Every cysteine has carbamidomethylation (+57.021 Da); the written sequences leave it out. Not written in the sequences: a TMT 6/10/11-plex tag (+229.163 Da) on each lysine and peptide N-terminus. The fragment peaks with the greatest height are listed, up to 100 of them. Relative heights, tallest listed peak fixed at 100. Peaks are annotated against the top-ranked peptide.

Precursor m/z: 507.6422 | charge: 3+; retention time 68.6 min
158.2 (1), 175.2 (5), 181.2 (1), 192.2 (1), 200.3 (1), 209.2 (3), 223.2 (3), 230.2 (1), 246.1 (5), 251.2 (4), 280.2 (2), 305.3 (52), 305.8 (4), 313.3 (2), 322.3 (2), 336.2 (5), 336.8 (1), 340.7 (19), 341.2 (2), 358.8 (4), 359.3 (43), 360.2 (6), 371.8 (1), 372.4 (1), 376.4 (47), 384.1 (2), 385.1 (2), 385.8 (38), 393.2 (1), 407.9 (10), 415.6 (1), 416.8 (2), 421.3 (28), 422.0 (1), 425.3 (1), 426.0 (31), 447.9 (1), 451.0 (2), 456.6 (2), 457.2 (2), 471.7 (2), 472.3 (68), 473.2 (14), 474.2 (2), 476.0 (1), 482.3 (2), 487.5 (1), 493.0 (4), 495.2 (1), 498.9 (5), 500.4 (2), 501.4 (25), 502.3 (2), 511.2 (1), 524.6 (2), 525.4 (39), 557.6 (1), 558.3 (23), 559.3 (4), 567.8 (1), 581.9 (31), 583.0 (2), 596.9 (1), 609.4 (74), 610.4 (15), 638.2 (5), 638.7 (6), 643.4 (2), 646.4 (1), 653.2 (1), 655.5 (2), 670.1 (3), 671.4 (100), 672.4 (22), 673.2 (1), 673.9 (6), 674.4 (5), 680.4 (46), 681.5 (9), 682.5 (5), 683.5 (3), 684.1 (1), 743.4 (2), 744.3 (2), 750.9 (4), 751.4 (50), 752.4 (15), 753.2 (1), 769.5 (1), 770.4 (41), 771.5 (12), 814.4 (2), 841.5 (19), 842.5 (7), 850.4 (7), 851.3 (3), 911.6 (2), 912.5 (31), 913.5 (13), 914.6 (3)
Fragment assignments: y1 175.2, y2 246.1, y3 359.3, y4 472.3, y5 609.4, y5++ 305.3, y6 680.4, y6++ 340.7, y7 751.4, y7++ 376.4, y8++ 426.0, y9++ 482.3, b3 501.4, b4 558.3, b5 671.4, b6 770.4, b6++ 385.8, b7 841.5, b7++ 421.3, b8 912.5, b9++ 525.4, b10++ 581.9, b12++ 673.9, a5 643.4, y3 isotope 360.2, y4 isotope 473.2, b3 isotope 502.3, y5 isotope 610.4, b5 isotope 672.4, y6 isotope 681.5, y7 isotope 752.4, b6 isotope 771.5, b7 isotope 842.5, b8 isotope 913.5
Peptide candidates:
#1 VGDGLVAAHIIAR	99%
PTMs: only the fixed ones
Molecular formula: C65[13C]4H118N19[15N]O18
Measured neutral mass: 1519.905 Da

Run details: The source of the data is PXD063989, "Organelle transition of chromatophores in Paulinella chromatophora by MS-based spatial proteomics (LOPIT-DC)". This sample is of Paulinella chromatophora origin. Spatial proteomics (LOPIT-DC) of the amoeba Paulinella chromatophora to map protein localisation, including the recently acquired photosynthetic chromatophore organelle. Four independent cultures were lysed and fractionated by differential ultracentrifugation into 10 fractions plus whole cell lysate, which were TMT-labelled and pooled per replicate. Sample details: material: cells; channels: 10 differential centrifugation fractions plus whole cell lysate. Peptides were produced with trypsin as the protease. Instrument: Orbitrap Fusion Lumos, CID. The fragment scans are low resolution (about ±0.5 m/z).